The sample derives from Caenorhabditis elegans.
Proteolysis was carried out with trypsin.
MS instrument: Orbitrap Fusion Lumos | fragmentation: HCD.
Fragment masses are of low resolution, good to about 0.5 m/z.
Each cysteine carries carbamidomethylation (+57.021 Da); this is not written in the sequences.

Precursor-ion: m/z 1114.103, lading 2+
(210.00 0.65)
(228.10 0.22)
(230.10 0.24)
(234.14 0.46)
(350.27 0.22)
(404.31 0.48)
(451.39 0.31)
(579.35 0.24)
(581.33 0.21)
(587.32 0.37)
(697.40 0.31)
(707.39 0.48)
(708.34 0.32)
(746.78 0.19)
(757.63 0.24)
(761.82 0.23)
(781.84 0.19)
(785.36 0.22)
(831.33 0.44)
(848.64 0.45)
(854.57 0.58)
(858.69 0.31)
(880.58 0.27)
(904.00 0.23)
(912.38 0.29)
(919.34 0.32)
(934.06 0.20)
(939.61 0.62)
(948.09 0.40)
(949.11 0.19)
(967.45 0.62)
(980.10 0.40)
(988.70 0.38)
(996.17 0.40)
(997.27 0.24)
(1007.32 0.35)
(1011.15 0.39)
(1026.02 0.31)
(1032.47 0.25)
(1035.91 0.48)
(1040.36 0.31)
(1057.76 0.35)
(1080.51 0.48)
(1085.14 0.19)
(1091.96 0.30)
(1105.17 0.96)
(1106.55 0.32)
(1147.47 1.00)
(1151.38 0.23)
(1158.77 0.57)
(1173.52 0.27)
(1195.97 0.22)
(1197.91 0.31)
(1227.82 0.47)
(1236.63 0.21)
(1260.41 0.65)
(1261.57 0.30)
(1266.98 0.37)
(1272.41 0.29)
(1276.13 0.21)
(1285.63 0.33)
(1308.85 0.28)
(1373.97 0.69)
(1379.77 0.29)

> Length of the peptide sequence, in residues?
22 residues long.

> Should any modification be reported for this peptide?
No modifications to list.

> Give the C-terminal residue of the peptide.
Lysine, symbol K.

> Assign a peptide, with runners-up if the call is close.
SFDTKKFLIDLASGGTAAAVSK
P(correct): 0.99

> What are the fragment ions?
y2 234.14 | b3 350.27 | y4 404.31 | b4 or y11-18^2 451.39 | b5 579.35 | b6 707.39 | y10 848.64 | b7 854.57 | y11 919.34 | y19^2 or a8 939.61 | b8 967.45 | y12 1032.47 | b9 1080.51 | p-18^2 1105.17 | y13 1147.47 | y14 1260.41 | y14+i 1261.57 | b11 1308.85 | y15 1373.97 | b12 1379.77

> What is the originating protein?
ADP/ATP translocase (Q17407), residues 6 to 27 (other genes whose proteins hold it: 1).

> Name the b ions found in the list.
b3, b5, b6, b7, b8, b9, b11 and b12.